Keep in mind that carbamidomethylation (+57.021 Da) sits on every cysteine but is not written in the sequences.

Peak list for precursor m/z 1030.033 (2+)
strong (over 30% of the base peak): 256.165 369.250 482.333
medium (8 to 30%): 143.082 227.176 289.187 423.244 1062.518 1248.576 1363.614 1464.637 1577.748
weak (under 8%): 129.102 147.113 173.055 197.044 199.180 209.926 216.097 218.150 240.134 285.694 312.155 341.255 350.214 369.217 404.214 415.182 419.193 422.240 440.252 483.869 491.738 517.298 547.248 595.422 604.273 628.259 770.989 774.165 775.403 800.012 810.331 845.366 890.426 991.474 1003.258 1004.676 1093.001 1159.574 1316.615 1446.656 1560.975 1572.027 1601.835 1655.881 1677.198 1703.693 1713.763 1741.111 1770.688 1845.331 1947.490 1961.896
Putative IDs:
#1 (carb)-VLIIITDGEATDSGNIDAAK: 99%
Modifications: carbamylation on the N-terminus
Molecular formula: C87H147N23O34
Calculated mass: 2058.0481 Da
Explained intensity: 70%
Protein: Integrin alpha-L (ITGAL, P20701)
Protein positions: 258-277
Measured neutral mass: 2058.051 Da
Residues whose order the peaks leave open: G8-E9, S13-N15
Peak annotations:
mz,ion
129.10,y1-18
143.08,b1
147.11,y1
173.06,int(DG)
199.18,int(LI-28)
218.15,y2
227.18,int(LI)
256.17,b2
289.19,y3
341.26,a3
369.25,b3
404.21,y4
482.33,b4
517.30,y5
595.42,b5
775.40,y8
890.43,y9
991.47,y10
1062.52,y11
1248.58,y13
1363.61,y14
1446.66,y15-18
1464.64,y15
1577.75,y16
1655.88,b16

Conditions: Origin (species): Homo sapiens. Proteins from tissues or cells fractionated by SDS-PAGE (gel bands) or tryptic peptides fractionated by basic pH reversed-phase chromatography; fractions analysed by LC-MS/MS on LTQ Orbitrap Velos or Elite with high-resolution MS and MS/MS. Sample details: clinical group: histologically normal; time: adult; material: monocytes; extract: basic reversed-phase peptide fractionation; method: basic reversed-phase fractionation, LTQ Orbitrap Elite; fraction: 14. Protease used: trypsin. Acquired with HCD fragmentation.